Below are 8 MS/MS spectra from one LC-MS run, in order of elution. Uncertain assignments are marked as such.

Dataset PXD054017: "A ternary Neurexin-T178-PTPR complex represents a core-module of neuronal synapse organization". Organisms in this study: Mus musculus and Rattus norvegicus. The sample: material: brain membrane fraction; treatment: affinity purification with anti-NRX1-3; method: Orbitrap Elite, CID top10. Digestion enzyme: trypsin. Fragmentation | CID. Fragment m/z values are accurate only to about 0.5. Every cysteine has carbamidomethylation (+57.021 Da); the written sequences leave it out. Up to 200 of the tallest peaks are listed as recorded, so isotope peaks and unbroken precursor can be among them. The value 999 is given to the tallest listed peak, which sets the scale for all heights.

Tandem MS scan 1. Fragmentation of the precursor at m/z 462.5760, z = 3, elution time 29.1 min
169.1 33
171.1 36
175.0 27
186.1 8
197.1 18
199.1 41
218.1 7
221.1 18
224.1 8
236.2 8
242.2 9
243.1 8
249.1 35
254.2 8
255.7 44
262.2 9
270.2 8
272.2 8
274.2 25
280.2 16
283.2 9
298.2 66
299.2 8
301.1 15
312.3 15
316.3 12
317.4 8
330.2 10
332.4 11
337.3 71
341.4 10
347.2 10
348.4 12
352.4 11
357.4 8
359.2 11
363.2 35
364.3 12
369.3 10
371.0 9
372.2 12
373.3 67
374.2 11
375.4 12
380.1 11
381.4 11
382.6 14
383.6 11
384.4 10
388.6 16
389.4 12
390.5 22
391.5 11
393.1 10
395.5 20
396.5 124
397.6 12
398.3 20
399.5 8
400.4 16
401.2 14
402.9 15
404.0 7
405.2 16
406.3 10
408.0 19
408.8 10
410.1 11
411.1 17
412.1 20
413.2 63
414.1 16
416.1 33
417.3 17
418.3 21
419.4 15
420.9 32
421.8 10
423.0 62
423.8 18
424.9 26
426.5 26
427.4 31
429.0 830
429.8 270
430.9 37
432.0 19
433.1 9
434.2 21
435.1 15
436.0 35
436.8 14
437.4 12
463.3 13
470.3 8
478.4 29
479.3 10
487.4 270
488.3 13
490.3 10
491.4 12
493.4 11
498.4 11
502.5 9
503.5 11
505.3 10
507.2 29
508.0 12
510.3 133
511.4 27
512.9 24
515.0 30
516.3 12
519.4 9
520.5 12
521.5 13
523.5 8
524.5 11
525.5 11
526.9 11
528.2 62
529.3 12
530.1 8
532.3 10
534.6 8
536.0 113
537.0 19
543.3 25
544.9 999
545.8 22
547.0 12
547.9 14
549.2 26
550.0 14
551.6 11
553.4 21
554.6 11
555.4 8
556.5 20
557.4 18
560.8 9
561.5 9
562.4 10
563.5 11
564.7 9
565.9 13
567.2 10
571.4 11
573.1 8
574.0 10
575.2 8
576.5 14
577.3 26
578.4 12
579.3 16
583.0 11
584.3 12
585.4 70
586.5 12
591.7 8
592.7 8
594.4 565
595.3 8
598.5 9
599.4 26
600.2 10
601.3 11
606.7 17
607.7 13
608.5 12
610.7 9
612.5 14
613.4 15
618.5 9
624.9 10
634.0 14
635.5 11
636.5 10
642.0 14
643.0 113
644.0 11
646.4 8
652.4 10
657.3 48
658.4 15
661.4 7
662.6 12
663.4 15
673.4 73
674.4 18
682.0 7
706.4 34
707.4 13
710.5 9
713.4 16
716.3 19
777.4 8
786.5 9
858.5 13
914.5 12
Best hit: TPVN(deam)DGKYHVVR
Reliability: 0.99
Modifications: deamidation on N4; Intensity explained: 56%
Fragment assignments: 274.2 [y2]; 373.3 [y3]; 510.3 [y4]; 673.4 [y5]; 337.3 [y5²⁺]; 487.4 [y8²⁺]; 544.9 [y9²⁺]; 594.4 [y10²⁺]; 396.5 [y10³⁺]; 643.0 [y11²⁺]; 429.0 [y11³⁺]; 199.1 [b2]; 298.2 [b3]; 413.2 [b4]; 528.2 [b5]; 536.0 [y9-H2O²⁺]; 374.2 [y3 iso1]; 414.1 [b4 iso1]; 511.4 [y4 iso1]; 529.3 [b5 iso1]; 674.4 [y5 iso1]

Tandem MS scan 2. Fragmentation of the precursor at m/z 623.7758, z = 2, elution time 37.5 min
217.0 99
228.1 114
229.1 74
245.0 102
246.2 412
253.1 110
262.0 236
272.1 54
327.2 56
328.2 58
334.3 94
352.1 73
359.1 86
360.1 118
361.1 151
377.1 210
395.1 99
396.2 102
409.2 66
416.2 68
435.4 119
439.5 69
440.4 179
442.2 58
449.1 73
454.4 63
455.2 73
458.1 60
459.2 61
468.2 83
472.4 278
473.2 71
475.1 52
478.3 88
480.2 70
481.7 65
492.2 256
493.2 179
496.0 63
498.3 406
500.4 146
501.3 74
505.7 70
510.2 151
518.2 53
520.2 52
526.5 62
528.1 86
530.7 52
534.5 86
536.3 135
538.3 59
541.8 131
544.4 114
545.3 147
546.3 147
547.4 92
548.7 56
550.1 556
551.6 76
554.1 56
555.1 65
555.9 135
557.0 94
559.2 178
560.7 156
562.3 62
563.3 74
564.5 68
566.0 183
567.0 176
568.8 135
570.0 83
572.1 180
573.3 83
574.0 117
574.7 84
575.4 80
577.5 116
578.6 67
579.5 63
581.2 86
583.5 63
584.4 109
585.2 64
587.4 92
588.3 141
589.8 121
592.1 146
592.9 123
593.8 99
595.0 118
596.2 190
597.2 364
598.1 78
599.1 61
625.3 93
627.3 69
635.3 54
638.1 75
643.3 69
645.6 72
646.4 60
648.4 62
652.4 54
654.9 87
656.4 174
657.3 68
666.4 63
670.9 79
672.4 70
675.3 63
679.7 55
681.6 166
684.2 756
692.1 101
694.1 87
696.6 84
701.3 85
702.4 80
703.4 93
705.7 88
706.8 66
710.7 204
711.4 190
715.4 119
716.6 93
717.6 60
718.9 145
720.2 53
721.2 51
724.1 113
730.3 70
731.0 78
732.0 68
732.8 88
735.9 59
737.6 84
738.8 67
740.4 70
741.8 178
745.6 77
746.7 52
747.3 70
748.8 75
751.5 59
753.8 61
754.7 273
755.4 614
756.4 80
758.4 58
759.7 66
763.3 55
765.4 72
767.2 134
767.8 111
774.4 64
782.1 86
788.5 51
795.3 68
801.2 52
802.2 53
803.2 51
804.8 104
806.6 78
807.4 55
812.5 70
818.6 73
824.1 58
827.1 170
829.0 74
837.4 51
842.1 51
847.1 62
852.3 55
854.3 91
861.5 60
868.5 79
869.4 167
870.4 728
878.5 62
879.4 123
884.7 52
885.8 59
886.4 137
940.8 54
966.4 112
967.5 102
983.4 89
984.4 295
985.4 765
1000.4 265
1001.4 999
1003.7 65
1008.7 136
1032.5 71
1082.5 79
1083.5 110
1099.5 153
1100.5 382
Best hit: FNDN(deam)AWHDVK
Reliability: 0.99
Modifications: deamidation on N4; Intensity explained: 30%
Fragment assignments: 246.2 [y2]; 361.1 [y3]; 498.3 [y4]; 684.2 [y5]; 755.4 [y6]; 870.4 [y7]; 985.4 [y8]; 1099.5 [y9]; 550.1 [y9²⁺]; 262.0 [b2]; 377.1 [b3]; 492.2 [b4]; 886.4 [b7]; 1001.4 [b8]; 1100.5 [b9]; 480.2 [y4-H2O]; 245.0 [b2-NH3]; 359.1 [b3-H2O]; 360.1 [b3-NH3]; 475.1 [b4-NH3]; 983.4 [b8-H2O]; 756.4 [y6 iso1]

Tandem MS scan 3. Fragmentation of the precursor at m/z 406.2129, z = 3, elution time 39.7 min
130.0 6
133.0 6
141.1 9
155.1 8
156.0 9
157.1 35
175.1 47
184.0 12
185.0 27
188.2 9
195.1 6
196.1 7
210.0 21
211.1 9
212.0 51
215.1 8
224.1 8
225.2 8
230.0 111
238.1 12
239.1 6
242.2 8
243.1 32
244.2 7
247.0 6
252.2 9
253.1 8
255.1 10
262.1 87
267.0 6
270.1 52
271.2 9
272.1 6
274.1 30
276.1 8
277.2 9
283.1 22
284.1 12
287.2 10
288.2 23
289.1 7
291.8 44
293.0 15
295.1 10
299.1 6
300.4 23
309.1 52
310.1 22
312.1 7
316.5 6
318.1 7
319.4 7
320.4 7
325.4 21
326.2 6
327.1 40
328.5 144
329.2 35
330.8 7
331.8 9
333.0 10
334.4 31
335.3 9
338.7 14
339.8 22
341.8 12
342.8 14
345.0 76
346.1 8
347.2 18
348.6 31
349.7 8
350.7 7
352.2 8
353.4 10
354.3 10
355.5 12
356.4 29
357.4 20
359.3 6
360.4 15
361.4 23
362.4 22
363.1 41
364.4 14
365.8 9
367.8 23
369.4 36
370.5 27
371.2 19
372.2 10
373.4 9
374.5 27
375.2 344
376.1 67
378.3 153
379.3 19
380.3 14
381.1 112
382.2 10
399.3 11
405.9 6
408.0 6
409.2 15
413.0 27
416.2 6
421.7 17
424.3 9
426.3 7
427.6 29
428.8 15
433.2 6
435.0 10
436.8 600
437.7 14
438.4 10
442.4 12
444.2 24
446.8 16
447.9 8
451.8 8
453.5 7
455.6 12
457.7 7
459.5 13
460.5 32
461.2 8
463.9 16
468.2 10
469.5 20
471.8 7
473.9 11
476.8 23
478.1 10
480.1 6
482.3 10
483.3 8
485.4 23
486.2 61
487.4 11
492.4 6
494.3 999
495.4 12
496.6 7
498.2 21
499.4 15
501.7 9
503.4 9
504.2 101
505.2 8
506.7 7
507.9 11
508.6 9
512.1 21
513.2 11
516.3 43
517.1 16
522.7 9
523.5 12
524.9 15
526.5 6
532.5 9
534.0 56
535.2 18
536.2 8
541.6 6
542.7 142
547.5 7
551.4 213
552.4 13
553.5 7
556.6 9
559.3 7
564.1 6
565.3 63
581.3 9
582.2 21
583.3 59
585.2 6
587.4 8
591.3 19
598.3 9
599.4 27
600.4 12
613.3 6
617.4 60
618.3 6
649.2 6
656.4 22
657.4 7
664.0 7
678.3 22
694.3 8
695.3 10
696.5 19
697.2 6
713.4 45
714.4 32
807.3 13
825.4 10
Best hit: N(deam)NDVRLELSR
Reliability: 0.70
Competing matches: NN(deam)DVRLELSR 0.30
These differ only in where the modification sits.
Fragment assignments, taking the likeliest candidate: 175.1 [y1]; 262.1 [y2]; 375.2 [y3]; 504.2 [y4]; 617.4 [y5]; 309.1 [y5²⁺]; 436.8 [y7²⁺]; 494.3 [y8²⁺]; 551.4 [y9²⁺]; 230.0 [b2]; 345.0 [b3]; 444.2 [b4]; 713.4 [b6]; 157.1 [y1-H2O]; 486.2 [y4-H2O]; 378.3 [y6-H2O²⁺]; 212.0 [b2-H2O]; 327.1 [b3-H2O]; 582.2 [b5-H2O]; 542.7 [y9-NH3²⁺ or y9-H2O²⁺]; 376.1 [y3 iso1]; 487.4 [y4-H2O iso1]; 505.2 [y4 iso1]; 618.3 [y5 iso1]

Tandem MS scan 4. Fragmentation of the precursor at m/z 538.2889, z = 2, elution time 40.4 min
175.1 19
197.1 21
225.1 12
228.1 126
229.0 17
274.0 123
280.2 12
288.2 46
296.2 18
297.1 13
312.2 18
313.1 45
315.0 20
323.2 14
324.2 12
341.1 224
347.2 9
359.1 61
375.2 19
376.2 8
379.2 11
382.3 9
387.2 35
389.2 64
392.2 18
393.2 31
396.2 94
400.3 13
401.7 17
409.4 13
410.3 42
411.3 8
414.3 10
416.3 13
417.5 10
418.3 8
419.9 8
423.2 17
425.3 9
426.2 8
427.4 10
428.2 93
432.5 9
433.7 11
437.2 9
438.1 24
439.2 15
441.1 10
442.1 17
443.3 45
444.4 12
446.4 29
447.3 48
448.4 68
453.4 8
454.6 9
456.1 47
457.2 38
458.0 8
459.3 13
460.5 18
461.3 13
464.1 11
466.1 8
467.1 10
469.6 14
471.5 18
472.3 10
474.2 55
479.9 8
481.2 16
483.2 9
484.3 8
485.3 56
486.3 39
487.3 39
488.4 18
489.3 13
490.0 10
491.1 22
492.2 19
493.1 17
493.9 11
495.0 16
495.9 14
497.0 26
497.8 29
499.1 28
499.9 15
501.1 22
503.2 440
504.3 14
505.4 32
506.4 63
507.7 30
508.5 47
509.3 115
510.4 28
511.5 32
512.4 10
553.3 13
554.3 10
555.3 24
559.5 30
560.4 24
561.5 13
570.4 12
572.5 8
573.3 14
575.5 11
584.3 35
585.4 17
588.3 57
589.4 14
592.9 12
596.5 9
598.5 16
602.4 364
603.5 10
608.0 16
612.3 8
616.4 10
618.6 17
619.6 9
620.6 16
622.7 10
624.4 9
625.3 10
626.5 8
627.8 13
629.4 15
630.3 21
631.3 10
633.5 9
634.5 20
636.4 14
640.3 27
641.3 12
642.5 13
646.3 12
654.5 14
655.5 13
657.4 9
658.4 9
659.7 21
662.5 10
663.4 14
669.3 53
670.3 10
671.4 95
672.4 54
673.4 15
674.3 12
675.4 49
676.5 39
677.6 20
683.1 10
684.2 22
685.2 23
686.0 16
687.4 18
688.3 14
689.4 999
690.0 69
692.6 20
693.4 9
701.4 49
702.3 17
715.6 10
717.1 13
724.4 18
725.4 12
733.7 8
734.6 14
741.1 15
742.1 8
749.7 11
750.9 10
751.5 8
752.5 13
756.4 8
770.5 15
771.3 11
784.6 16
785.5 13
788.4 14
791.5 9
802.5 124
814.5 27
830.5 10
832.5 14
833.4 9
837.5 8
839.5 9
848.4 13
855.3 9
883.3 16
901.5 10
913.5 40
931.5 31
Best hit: (fo)-SGTISVNTLR
Reliability: 0.50
Competing matches: SGT(fo)ISVNTLR 0.35
These differ only in where the modification sits.
Fragment assignments, taking the likeliest candidate: 288.2 [y2]; 389.2 [y3]; 503.2 [y4]; 602.4 [y5]; 689.4 [y6]; 802.5 [y7]; 274.0 [b3]; 387.2 [b4]; 474.2 [b5]; 485.3 [y4-H2O]; 584.3 [y5-H2O]; 671.4 [y6-H2O]; 555.3 [b6-H2O]; 669.3 [b7-H2O]; 359.1 [a4]; 504.3 [y4 iso1]; 585.4 [y5-H2O iso1]; 603.5 [y5 iso1]; 670.3 [b7-H2O iso1]

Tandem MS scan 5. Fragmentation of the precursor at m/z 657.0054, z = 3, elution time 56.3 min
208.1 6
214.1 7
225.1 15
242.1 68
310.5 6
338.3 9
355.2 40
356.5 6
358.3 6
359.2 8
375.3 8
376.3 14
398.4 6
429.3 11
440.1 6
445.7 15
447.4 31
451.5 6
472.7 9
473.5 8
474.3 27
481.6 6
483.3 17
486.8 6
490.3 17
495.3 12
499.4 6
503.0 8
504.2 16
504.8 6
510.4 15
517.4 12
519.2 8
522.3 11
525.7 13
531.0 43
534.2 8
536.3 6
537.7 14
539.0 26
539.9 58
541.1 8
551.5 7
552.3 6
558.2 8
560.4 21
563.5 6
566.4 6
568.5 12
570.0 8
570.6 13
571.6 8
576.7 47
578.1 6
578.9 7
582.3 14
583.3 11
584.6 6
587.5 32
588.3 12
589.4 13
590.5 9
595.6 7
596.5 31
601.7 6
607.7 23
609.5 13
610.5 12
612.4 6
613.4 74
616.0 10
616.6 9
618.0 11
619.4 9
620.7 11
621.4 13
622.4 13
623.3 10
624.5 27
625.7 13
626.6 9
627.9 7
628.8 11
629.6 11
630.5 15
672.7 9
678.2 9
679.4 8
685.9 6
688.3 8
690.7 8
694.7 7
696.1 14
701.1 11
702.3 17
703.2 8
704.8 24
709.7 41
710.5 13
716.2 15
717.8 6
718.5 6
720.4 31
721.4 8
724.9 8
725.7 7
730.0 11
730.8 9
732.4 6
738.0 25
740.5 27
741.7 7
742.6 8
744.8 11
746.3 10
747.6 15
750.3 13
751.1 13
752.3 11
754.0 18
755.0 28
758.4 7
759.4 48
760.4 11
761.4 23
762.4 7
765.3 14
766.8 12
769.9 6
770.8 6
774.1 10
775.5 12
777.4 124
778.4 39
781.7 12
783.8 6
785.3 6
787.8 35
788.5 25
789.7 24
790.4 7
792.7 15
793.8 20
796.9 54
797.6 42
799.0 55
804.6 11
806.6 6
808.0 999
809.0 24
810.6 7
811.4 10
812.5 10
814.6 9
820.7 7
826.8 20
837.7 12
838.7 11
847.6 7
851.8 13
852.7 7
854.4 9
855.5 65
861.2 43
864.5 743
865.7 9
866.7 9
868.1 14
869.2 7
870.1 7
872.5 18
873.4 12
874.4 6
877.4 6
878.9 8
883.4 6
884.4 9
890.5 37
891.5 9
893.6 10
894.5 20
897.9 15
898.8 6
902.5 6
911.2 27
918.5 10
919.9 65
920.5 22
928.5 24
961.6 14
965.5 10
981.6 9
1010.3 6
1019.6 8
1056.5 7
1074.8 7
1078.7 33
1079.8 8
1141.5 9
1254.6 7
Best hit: LTVHEGQELALGCLAQTK with an M+1 precursor
Reliability: 0.90
Modifications: only the fixed ones; Intensity explained: 12%
Fragment assignments: 447.4 [y4]; 560.4 [y5]; 720.4 [y6]; 777.4 [y7]; 890.5 [y8]; 1078.7 [b10]; 539.9 [b10²⁺]; 596.5 [b11²⁺]; 704.8 [b13²⁺]; 761.4 [b14²⁺]; 796.9 [b15²⁺]; 861.2 [b16²⁺]; 721.4 [y6 iso1]; 778.4 [y7 iso1]; 891.5 [y8 iso1]; 1079.8 [b10 iso1]

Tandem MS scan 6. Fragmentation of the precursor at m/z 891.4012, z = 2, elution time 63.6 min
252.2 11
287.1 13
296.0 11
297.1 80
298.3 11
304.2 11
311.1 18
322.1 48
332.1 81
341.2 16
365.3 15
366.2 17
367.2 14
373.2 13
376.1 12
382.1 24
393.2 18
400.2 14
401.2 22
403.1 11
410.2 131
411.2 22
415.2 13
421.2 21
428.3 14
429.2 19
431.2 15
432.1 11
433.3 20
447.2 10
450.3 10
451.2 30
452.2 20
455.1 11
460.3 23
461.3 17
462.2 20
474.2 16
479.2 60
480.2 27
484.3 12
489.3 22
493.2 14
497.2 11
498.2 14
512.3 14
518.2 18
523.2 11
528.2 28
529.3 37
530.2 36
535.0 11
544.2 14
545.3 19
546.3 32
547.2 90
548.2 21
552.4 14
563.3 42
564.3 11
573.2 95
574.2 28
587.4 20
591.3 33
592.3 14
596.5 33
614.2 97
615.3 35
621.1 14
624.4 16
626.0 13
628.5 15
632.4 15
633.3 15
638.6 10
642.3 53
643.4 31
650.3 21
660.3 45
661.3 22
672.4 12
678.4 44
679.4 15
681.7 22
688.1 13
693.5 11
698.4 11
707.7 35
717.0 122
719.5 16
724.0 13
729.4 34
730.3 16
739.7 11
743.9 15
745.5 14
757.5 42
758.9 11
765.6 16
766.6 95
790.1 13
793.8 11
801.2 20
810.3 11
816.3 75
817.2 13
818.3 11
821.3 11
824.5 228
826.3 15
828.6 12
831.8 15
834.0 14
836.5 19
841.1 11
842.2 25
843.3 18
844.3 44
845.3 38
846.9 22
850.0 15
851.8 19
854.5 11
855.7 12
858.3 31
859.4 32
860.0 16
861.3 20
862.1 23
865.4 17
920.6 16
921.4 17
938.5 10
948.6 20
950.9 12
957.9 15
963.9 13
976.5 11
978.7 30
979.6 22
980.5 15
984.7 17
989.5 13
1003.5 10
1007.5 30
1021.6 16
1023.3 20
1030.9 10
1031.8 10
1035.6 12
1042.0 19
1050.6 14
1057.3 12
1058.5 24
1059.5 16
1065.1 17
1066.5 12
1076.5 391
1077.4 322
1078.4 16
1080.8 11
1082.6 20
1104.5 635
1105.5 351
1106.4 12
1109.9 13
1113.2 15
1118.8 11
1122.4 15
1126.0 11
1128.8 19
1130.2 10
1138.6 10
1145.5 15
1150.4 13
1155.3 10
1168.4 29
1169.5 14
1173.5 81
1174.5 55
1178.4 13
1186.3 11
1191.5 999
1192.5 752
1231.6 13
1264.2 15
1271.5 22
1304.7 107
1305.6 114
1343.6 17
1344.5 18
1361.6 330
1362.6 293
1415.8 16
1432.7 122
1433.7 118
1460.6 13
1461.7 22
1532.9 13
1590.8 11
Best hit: YSVAGLSPYS(fo)DYEFR
Reliability: 0.85
Modifications: formylation on S10; Intensity explained: 54%
Fragment assignments: 451.2 [y3]; 614.2 [y4]; 729.4 [y5]; 844.3 [y6]; 1007.5 [y7]; 1104.5 [y8]; 1191.5 [y9]; 1304.7 [y10]; 1361.6 [y11]; 1432.7 [y12]; 717.0 [y12²⁺]; 766.6 [y13²⁺]; 421.2 [b4]; 591.3 [b6]; 678.4 [b7]; 1168.4 [b11]; 1173.5 [y9-H2O]; 332.1 [b3-H2O]; 460.3 [b5-H2O]; 573.2 [b6-H2O]; 660.3 [b7-H2O]; 563.3 [a6]; 650.3 [a7]; 574.2 [b6-H2O iso1]; 592.3 [b6 iso1]; 615.3 [y4 iso1]; 661.3 [b7-H2O iso1]; 679.4 [b7 iso1]; 730.3 [y5 iso1]; 1105.5 [y8 iso1]; 1169.5 [b11 iso1]; 1192.5 [y9 iso1]; 1362.6 [y11 iso1]; 1433.7 [y12 iso1]

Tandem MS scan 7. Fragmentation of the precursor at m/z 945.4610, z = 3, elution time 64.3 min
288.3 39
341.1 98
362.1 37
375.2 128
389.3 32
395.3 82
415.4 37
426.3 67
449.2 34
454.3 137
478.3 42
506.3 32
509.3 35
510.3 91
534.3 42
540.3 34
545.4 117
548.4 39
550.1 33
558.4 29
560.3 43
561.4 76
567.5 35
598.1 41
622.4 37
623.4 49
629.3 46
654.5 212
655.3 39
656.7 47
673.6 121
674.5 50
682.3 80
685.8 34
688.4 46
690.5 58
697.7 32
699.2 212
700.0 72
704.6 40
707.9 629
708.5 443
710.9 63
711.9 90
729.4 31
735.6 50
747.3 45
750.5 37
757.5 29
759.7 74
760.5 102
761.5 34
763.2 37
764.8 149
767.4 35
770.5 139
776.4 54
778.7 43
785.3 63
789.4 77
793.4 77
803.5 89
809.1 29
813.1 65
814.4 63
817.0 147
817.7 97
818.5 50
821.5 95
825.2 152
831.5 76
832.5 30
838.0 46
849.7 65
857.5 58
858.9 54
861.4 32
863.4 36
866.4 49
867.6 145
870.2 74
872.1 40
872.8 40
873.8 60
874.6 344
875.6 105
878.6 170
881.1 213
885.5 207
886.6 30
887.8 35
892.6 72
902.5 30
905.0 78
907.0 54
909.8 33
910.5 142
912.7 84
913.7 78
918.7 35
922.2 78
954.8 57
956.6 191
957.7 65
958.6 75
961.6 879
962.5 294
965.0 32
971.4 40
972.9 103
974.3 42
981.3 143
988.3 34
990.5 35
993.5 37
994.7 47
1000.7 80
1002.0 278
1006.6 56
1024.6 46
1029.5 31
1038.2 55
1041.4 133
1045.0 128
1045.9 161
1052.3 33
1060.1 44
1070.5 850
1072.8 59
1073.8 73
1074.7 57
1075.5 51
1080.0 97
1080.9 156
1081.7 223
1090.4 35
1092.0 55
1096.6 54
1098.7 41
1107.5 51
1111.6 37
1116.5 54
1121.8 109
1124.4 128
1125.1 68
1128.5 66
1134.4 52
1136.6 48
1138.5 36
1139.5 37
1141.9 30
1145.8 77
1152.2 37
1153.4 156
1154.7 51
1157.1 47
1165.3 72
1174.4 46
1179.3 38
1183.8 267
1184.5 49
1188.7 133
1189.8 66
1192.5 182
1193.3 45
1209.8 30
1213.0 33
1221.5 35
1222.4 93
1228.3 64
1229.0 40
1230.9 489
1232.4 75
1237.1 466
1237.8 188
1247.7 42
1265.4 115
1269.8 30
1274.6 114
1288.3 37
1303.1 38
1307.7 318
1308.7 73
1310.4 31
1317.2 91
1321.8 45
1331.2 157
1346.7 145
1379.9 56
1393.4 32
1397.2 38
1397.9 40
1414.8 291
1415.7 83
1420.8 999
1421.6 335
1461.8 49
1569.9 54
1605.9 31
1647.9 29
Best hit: IVYCE(me)SHAFADIPENISGGSQGLSLR
Reliability: 0.80
Fragment assignments: 288.3 [y2]; 545.4 [y5]; 673.6 [y6]; 760.5 [y7]; 817.7 [y8]; 874.6 [y9]; 961.6 [y10]; 1188.7 [y12]; 1414.8 [y14]; 707.9 [y14²⁺]; 764.8 [y15²⁺]; 1192.5 [b10]; 1307.7 [b11]; 654.5 [b11²⁺]; 1420.8 [b12]; 881.1 [b15²⁺]; 981.3 [b17²⁺]; 1081.7 [b20²⁺]; 1230.9 [b23²⁺]; 699.2 [y14-H2O²⁺]; 885.5 [b7-H2O]; 956.6 [b8-H2O]; 1000.7 [b18-H2O²⁺]; 1265.4 [b24-H2O²⁺]; 674.5 [y6 iso1]; 761.5 [y7 iso1]; 875.6 [y9 iso1]; 886.6 [b7-H2O iso1]; 957.7 [b8-H2O iso1]; 962.5 [y10 iso1]; 1189.8 [y12 iso1]; 1193.3 [b10 iso1]; 1308.7 [b11 iso1]; 1415.7 [y14 iso1]; 1421.6 [b12 iso1]

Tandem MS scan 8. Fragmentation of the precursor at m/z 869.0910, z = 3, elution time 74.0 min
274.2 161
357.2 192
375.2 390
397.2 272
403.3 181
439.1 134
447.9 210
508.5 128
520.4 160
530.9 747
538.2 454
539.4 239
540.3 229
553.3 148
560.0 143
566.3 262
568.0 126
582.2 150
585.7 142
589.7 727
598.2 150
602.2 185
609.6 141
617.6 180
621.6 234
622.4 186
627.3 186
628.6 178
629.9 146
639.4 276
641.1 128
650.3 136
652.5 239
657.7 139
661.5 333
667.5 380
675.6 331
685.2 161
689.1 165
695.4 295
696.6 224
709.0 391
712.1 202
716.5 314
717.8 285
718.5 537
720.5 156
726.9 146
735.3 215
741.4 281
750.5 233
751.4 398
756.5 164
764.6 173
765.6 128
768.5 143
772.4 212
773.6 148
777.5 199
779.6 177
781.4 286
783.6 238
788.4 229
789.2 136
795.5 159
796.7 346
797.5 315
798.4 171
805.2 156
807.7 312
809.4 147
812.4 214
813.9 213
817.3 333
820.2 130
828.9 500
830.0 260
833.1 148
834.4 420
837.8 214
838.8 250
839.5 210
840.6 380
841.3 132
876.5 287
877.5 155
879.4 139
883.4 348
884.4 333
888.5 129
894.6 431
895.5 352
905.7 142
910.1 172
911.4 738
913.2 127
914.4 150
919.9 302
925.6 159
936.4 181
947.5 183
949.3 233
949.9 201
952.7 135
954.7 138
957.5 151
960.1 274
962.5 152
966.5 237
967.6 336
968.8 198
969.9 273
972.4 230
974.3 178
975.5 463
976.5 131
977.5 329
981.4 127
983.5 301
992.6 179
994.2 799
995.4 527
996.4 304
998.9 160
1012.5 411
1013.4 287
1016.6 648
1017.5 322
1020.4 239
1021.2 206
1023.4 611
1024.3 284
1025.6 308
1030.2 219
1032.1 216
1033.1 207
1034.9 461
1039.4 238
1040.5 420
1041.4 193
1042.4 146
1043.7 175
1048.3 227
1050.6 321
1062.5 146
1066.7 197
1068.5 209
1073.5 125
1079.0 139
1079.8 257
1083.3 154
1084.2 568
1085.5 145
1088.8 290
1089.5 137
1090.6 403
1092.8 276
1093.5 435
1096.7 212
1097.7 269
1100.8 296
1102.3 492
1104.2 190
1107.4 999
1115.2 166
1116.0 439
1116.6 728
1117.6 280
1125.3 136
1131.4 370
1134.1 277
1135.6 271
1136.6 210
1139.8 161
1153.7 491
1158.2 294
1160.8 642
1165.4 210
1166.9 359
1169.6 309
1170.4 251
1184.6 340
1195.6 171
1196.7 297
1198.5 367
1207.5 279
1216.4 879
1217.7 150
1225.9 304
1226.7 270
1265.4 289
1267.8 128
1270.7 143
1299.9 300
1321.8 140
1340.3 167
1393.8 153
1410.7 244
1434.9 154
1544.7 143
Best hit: not identified